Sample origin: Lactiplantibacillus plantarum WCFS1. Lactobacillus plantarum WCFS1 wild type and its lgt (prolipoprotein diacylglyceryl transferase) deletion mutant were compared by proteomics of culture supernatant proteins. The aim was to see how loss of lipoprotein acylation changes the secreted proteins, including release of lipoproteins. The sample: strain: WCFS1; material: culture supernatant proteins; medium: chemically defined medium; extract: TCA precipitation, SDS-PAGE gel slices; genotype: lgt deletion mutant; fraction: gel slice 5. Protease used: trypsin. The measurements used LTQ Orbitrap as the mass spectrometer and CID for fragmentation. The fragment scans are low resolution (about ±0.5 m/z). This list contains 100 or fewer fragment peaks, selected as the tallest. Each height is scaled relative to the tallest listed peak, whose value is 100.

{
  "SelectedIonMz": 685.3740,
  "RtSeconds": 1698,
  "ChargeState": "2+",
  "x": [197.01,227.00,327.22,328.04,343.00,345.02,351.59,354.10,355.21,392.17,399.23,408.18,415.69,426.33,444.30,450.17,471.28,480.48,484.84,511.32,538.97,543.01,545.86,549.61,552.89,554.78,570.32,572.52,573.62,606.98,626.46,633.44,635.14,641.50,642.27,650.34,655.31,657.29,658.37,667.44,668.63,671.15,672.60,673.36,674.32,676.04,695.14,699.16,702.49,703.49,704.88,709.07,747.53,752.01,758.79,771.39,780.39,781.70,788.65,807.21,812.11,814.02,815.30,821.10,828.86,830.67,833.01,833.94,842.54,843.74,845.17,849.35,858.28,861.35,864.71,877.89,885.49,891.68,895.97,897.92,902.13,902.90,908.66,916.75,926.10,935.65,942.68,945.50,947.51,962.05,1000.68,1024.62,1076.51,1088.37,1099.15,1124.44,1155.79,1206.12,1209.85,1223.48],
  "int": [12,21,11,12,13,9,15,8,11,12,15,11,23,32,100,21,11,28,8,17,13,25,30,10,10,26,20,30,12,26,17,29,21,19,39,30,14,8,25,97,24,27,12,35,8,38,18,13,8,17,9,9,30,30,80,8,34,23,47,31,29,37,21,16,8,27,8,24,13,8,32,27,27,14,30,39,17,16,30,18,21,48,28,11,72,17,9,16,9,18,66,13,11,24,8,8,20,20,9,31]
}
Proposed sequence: NVGVDNLDVPTVK (confidence 99%)
Mods: none
Chemical formula: C59H100N16O21
Error: +6.2 ppm
Explained intensity: 13%
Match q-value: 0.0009
Protein match: D-lactate dehydrogenase (ldhD, Q88VJ2)
Position in protein: 77-89
Species: Lactiplantibacillus plantarum
Precursor neutral mass: 1368.733 Da
Order not shown by the fragments: N1-V4, D8-V9, P10-T11
Assignments: 197.01 (b2-NH3+); 444.30 (y4+); 658.37 (y6+); 676.04 (prec-H2O++); 771.39 (y7+); 885.49 (y8+); 1000.68 (y9+); 1124.44 (b11+); 1223.48 (b12+)